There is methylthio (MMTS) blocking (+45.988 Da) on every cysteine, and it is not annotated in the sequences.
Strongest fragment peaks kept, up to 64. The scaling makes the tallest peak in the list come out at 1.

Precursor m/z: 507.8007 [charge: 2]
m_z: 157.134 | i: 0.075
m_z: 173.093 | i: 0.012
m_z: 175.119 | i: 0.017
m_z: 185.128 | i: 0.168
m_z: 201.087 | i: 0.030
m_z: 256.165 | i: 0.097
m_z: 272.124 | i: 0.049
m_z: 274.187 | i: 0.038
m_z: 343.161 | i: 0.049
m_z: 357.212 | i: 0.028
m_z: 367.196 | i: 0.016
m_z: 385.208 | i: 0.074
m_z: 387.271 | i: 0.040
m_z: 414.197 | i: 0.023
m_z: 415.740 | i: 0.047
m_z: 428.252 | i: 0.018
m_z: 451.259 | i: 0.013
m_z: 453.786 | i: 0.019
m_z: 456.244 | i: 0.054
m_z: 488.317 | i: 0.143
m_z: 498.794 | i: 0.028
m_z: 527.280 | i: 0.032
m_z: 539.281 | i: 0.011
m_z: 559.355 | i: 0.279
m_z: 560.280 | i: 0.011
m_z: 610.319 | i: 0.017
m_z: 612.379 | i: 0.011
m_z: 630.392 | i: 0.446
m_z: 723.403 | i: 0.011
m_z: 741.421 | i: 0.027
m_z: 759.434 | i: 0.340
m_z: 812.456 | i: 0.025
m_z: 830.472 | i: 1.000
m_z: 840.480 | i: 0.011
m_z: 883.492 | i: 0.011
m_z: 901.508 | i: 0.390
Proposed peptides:
- IAAEAATIVR	firm, 99%
Precursor error: -0.1 ppm
Matched intensity: 98%
Neutral mass: 1013.587 Da
Order not shown by the fragments: none
Fragment ions: 157.134 a2; 173.093 internal-AT; 175.119 y1; 185.128 b2; 201.087 internal-AE; 256.165 b3; 272.124 internal-AAE; 274.187 y2; 343.161 internal-AAEA; 357.212 a4; 367.196 b4-H2O; 385.208 b4; 387.271 y3; 415.740 y8 2+; 428.252 a5; 451.259 y9 2+; 456.244 b5; 488.317 y4; 498.794 parent-H2O 2+; 527.280 b6; 559.355 y5; 610.319 b7-H2O; 612.379 y6-H2O; 630.392 y6; 723.403 b8-H2O; 759.434 y7; 812.456 y8-H2O; 830.472 y8; 840.480 b9; 883.492 y9-H2O; 901.508 y9

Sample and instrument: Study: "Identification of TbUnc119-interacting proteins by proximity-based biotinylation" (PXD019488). organism=Trypanosoma brucei. Experimental condition: strain: procyclic form; material: cells; genotype: N-terminal BioID2 fusion of TbUnc119 (3HA-BioID2-TbUnc119), cumate-inducible; treatment: proximity biotinylation bait: TbUnc119; extract: streptavidin affinity-purified biotinylated proteins, on-bead trypsin digest. Proteolysis: trypsin. The data come from TripleTOF 5600.